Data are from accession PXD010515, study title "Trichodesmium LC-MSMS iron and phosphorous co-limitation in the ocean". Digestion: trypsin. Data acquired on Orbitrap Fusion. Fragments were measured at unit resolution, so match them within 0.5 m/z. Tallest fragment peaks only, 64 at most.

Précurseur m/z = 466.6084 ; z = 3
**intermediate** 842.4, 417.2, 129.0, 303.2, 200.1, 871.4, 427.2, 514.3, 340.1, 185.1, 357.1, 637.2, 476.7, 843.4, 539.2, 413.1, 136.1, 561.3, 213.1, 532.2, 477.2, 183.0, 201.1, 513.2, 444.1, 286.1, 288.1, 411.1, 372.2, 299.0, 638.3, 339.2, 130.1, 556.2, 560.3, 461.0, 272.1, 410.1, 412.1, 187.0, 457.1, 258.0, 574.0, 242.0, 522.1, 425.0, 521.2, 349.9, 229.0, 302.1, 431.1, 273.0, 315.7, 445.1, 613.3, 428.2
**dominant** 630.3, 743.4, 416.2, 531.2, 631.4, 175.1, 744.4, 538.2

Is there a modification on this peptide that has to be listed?
No.

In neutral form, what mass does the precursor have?
By the relation M = (m/z − 1.00728) × 3, M is 1396.803 Da.

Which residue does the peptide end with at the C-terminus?
That is arginine (R).

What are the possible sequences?
* QEVAQVLVDLKR (0.99)

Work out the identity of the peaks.
630.3 is y5, 743.4 is y6, 416.2 is y3, 531.2 is y4, 631.4 is y5 isotope, 175.1 is y1, 538.2 is b5-H2O, 842.4 is y7, 303.2 is y2, 514.3 is y4-NH3, 340.1 is b3-NH3, 357.1 is b3, 843.4 is y7 isotope, 532.2 is y4 isotope, 513.2 is y4-H2O, 286.1 is y2-NH3, 411.1 is b4-NH3, 372.2 is y6++, 556.2 is b5, 258.0 is b2, 521.2 is y9++, 315.7 is y5++, 613.3 is y5-NH3

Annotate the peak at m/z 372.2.
m/z 372.2 is assigned as y6++, that is, the last 6 residues (LVDLKR), charge 2+.

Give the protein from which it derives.
Putative transcriptional regulator (Tery_0202, Q119Y3), residues 75 to 86.

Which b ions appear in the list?
b2, b3 and b5.

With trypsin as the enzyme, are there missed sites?
The number of missed sites is 1: after K11.